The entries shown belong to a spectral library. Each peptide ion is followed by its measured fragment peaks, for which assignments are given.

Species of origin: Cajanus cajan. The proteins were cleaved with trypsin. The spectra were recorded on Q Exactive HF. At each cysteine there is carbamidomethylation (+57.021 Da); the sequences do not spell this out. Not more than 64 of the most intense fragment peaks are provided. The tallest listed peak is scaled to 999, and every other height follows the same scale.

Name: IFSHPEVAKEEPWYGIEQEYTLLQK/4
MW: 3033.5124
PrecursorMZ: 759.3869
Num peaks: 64
130.065 208
130.086 144 y_1-NH3
136.076 588 immonium Y
147.113 158 y_1
159.092 844 immonium W
175.119 145
197.103 80
215.139 145 internal-TL
233.165 579 a_2
240.098 231
242.150 133 internal-LQ
256.144 219 internal-PW-CO
257.160 153 y_2-H2O
258.145 298 y_2-NH3
261.159 755 b_2
272.171 155
275.171 132 y_2
284.139 426 internal-PW
285.134 152
388.256 306 y_3
393.211 235
450.255 148
456.317 149
457.255 155 a_4
467.239 78 b_4-H2O
469.248 77
485.250 207 b_4
501.338 207 y_4
502.774 126 y_8-H2O^2
527.281 152
539.330 74
573.337 175
596.321 154
602.388 383 y_5
667.411 114
754.444 170
761.887 79
765.450 460 y_6
775.884 76 b_13^2
776.387 154
783.385 77
785.415 999
810.417 84 b_7
838.421 395
857.414 145 b_14^2
869.469 132
881.448 242 b_8
885.929 360 b_15^2
894.494 287 y_7
895.486 186
898.500 391
937.489 369
942.466 85 b_16^2
956.502 175
1005.528 238 y_8-NH3
1006.988 84 b_17^2
1022.547 138 y_8
1036.561 446
1053.556 791
1116.555 85
1151.597 249 y_9
1239.650 244
1240.632 186
1267.625 146 b_11
Match confidence: 99%

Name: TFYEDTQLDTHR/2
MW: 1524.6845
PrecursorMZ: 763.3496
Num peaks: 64
136.076 388 immonium Y
147.113 15
175.119 236 y_1
176.107 22
177.102 28
185.092 27
202.086 16
203.119 16
221.129 999 a_2
222.323 268
249.124 416 b_2
265.118 121 internal-YE-CO
276.086 16
276.101 21
283.144 97 internal-FY-CO
286.151 27
293.113 119 internal-YE
295.151 16 y_2-NH3
302.580 59
311.139 47 internal-FY
312.178 59 y_2
355.162 22
358.217 21
363.076 64
375.243 26
391.072 24
394.176 16 b_3-H2O
396.201 18 y_3-NH3
407.104 30
408.139 89 internal-YED
412.187 55 b_3
413.226 380 y_3
435.096 21
491.178 18
511.225 28 y_4-NH3
528.252 179 y_4
639.291 26 y_10^2
641.337 240 y_5
641.401 24
701.395 72
731.823 25
740.832 45
752.367 45 y_6-NH3
769.397 162 y_6
826.417 24
827.477 29
853.420 24 y_7-NH3
870.445 407 y_7
956.517 79
967.461 66 y_8-H2O
968.444 78 y_8-NH3
985.470 511 y_8
1032.560 29
1033.568 51
1069.597 25
1070.487 21
1079.468 17
1089.583 76
1090.586 76
1096.499 121 y_9-H2O
1103.462 18
1114.513 499 y_9
1259.565 52 y_10-H2O
1277.575 564 y_10
Match confidence: 99%

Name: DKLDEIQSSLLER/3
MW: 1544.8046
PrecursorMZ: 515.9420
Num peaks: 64
130.086 52
136.075 127
147.113 116
158.092 150 y_1-NH3
159.092 44
173.128 206 internal-SL-CO
175.119 699 y_1
177.102 64
185.165 46
197.128 45
199.180 60 internal-LL-CO
201.123 58 internal-SL
210.087 55
215.139 58
222.294 640
226.118 180 b_2-H2O
227.102 59 b_2-NH3
227.175 65 internal-LL
228.098 162
229.118 56 internal-LD
242.150 51 internal-IQ
244.129 125 b_2
244.166 42
245.077 69 internal-DE
245.129 62
255.145 286
270.144 72
272.170 71
287.134 148 y_2-NH3
288.202 157
299.171 62
302.553 147
304.160 180 y_2
331.143 120
339.201 74 b_3-H2O
357.212 145 b_3
358.160 124 internal-LDE
384.258 52
407.723 57 y_7-H2O^2
417.246 444 y_3
445.275 157
468.246 57
472.237 187 b_4
499.263 45
513.350 123
514.251 47
530.329 311 y_4
558.359 151
583.271 66 b_5-H2O
601.283 450 b_5
617.362 344 y_5
629.399 45
668.367 63
671.443 241
686.374 146 a_6
704.331 44
704.394 999 y_6
714.368 214 b_6
744.423 42
745.424 43
797.416 60
814.440 116 y_7-H2O
815.424 179 y_7-NH3
832.453 237 y_7
Match confidence: 99%

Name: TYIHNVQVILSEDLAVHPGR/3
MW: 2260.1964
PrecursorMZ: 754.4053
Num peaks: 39
136.076 114 immonium Y
165.086 60
171.113 59 internal-AV
174.339 56
175.119 88 y_1
183.149 72
201.124 87 internal-LS
222.305 999
226.119 84
227.103 94
237.122 71 a_2
302.554 273
329.193 241 y_3
340.187 70
385.988 58
428.720 84 b_7^2
466.252 117 y_4
565.321 218 y_5
575.848 65
598.333 101
636.355 226 y_6
659.375 230
684.385 76
726.436 62
728.378 68 b_6
749.443 93 y_7
797.464 108
838.426 65 b_7-H2O
856.432 98 b_7
864.467 108 y_8
885.544 93
955.501 238 b_8
993.519 68 y_9
1017.528 63
1030.444 82
1068.579 66 b_9
1069.582 101
1080.546 244 y_10
1193.627 205 y_11
Match confidence: 99%